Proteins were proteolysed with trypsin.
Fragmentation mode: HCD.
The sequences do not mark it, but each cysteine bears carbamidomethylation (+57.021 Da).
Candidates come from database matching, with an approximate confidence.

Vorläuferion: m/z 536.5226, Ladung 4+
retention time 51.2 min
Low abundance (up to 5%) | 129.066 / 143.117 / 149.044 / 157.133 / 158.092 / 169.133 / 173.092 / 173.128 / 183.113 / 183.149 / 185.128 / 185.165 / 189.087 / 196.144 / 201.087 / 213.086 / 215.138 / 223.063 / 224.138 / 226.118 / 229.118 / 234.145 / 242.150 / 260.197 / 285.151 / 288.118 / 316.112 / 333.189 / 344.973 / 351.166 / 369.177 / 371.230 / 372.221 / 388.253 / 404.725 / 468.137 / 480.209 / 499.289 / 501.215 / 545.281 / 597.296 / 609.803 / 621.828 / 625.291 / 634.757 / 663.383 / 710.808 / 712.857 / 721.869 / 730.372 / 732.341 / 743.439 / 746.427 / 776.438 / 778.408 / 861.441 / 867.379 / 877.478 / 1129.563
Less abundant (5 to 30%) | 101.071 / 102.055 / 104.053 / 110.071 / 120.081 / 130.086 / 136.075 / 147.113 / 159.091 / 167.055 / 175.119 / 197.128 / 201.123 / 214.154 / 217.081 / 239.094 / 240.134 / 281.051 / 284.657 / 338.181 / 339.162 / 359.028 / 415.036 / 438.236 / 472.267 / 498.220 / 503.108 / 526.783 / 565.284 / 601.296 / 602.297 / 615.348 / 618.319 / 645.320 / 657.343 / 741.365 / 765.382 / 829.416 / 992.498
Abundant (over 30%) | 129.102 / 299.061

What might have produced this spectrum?
QKEEVSEALHDVDFQQLK
Probability: 99%
Other candidates: -

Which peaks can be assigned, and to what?
m/z 129.102: y1-H2O
m/z 120.081: b2-H2O^2
m/z 147.113: y1
m/z 110.071: imm H
m/z 102.055: imm E
m/z 565.284: y9^2
m/z 130.086: y1-NH3
m/z 765.382: y13^2
m/z 240.134: b2-NH3
m/z 498.220: b4-NH3
m/z 992.498: y8
m/z 101.071: a1
m/z 657.343: y11^2
m/z 778.408: y6
m/z 663.383: y5
m/z 260.197: y2
m/z 721.869: y12^2
m/z 388.253: y3
m/z 288.118: SEA internal
m/z 499.289: y4-NH3
m/z 877.478: y7
m/z 712.857: y12-H2O^2
m/z 369.177: b3-NH3
m/z 732.341: b13-NH3^2
m/z 1129.563: y9
m/z 621.828: y10^2
m/z 625.291: b11-NH3^2
m/z 371.230: y3-NH3